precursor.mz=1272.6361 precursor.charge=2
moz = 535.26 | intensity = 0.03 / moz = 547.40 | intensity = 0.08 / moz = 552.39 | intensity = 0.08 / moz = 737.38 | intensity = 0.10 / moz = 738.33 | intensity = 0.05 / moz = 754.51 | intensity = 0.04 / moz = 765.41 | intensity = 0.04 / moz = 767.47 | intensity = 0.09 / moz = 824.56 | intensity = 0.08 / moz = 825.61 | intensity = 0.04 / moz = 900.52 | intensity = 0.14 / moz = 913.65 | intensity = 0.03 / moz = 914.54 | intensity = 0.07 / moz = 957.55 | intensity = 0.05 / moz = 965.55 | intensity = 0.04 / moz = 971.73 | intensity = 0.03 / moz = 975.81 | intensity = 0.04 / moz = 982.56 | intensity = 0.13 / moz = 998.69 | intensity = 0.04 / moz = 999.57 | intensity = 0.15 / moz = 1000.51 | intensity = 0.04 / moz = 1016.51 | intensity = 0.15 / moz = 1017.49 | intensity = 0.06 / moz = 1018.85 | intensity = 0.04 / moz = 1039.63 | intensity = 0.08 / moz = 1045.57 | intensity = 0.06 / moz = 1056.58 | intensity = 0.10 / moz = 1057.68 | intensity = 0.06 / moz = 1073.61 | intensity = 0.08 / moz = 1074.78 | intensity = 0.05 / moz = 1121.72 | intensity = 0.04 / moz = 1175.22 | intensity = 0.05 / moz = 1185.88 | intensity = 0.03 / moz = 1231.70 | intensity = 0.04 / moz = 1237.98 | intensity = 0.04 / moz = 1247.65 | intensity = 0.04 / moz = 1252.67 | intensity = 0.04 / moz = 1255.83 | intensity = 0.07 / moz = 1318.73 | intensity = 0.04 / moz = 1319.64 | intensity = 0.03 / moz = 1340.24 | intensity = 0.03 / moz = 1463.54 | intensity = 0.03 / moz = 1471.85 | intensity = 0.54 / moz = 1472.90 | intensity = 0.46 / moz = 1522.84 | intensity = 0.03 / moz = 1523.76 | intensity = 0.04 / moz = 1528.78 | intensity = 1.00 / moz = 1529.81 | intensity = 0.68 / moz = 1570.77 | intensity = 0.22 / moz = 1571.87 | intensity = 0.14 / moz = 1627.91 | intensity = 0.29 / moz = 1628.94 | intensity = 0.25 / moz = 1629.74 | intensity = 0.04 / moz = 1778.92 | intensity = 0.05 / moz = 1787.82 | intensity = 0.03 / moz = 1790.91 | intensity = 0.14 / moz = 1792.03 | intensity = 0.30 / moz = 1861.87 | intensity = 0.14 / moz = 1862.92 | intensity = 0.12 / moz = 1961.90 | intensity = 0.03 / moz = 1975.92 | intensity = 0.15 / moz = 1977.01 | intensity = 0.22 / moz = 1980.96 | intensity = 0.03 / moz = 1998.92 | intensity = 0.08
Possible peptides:
#1 GNAQVVNAYVPLSEM(cam)FGYATSLR | 0.45
#2 GNAQVVNAYVPLSE(cam)MFGYATSLR | 0.25
Peak assignments under the best match: 547.40 is y5 | 552.39 is b6-NH3 | 737.38 is b8-NH3 | 738.33 is b8-NH3 13C | 754.51 is b8 | 767.47 is y7 | 900.52 is b9-NH3 | 914.54 is y8 | 999.57 is b10-NH3 | 1000.51 is b10-NH3 13C | 1016.51 is b10 | 1017.49 is b10 13C | 1231.70 is y10 | 1318.73 is y11 | 1319.64 is y11 13C | 1528.78 is y13 | 1529.81 is y13 13C | 1627.91 is y14 | 1628.94 is y14 13C | 1790.91 is y15 | 1861.87 is y16 | 1862.92 is y16 13C | 1975.92 is y17 | 1977.01 is y17 13C | 1980.96 is b18-NH3

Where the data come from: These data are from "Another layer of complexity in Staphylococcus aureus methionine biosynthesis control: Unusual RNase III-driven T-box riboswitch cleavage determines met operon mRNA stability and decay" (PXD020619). The biological source of the sample is Staphylococcus aureus subsp. aureus str. Newman. Experimental condition: strain: Newman; material: cells; medium: chemically defined medium without methionine; treatment: methionine addition after methionine deprivation; dose: 10 mM methionine; time: 240 min after methionine addition; method: Orbitrap Elite, label-free. The sample was digested using trypsin. Ions fragmented via CID. Low-resolution MS/MS; allow 0.5 m/z on fragment masses.